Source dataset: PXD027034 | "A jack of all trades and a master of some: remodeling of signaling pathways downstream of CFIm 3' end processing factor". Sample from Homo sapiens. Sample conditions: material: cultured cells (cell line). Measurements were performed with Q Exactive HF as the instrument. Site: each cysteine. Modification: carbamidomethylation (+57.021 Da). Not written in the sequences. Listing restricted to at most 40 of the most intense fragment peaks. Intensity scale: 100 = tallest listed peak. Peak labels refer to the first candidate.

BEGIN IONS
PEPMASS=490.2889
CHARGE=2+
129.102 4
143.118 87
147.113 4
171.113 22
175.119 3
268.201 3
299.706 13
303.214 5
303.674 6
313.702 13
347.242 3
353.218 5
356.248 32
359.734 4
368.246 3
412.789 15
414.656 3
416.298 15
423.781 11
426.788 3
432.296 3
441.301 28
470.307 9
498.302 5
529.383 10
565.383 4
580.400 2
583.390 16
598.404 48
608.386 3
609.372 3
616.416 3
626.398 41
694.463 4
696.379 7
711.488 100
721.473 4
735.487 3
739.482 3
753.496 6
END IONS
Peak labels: 147.113: y1 +K, 303.214: y2 +R, 416.298: y3 +L, 529.383: y4 +I, 696.379: y5 +S(+79.97), 171.113: b2 +GL, 129.102: y1-H2O, 598.404: y5-H3PO4, 299.706: y5-H3PO4^2, 711.488: y6-H3PO4, 356.248: y6-H3PO4^2, 412.789: y7-H3PO4^2, 353.218: b4-H3PO4, 735.487: b7-H3PO4, 368.246: b7-H3PO4^2, 143.118: a2, 441.301: precursor-H3PO4^2
Candidates, best first:
- GLLS(+79.97)ILRK (confident)
Elemental formula: C41H79N12O13P
Calculated monoisotopic mass: 978.5627 Da
Error: +0.5 ppm
Matched intensity: 72%
Cleavages seen: 6 of 7
Source protein: ADP-ribosylation factor-like protein 3 (ARL3, P36405)
Protein positions: 2-9
Measured neutral mass: 978.563 Da